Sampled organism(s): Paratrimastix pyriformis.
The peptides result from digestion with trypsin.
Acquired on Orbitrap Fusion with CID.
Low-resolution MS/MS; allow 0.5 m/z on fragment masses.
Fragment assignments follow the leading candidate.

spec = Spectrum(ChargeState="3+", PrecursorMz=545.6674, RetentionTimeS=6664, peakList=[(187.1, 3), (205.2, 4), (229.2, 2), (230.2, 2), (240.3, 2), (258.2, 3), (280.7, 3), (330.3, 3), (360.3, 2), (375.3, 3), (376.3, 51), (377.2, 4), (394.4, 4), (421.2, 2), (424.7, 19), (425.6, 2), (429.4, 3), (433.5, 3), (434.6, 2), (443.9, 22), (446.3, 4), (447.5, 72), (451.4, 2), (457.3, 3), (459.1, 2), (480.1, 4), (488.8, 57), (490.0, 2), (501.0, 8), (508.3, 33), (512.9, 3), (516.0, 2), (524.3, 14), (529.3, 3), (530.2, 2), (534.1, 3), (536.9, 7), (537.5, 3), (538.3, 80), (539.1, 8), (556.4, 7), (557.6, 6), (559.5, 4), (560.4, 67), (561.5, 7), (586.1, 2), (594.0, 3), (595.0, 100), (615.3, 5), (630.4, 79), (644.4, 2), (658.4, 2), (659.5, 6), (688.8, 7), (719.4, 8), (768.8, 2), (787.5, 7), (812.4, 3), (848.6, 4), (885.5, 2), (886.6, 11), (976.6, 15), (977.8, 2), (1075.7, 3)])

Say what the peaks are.
376.3 y1 | 447.5 y2 | 560.4 y3 | 280.7 y3 2+ | 659.5 y4 | 330.3 y4 2+ | 787.5 y5 | 394.4 y5 2+ | 556.4 b4 | 719.4 b5 | 360.3 b5 2+ | 848.6 b6 | 424.7 b6 2+ | 976.6 b7 | 488.8 b7 2+ | 1075.7 b8 | 538.3 b8 2+ | 595.0 b9 2+ | 630.4 b10 2+ | 429.4 y2-H2O | 377.2 y1 isotope | 561.5 y3 isotope

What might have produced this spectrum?
[TMT6plex]-AAALYEQVIAK[TMT6plex]
Probability: 0.99

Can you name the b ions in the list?
b4, b5, b6, b7, b8, b9 and b10.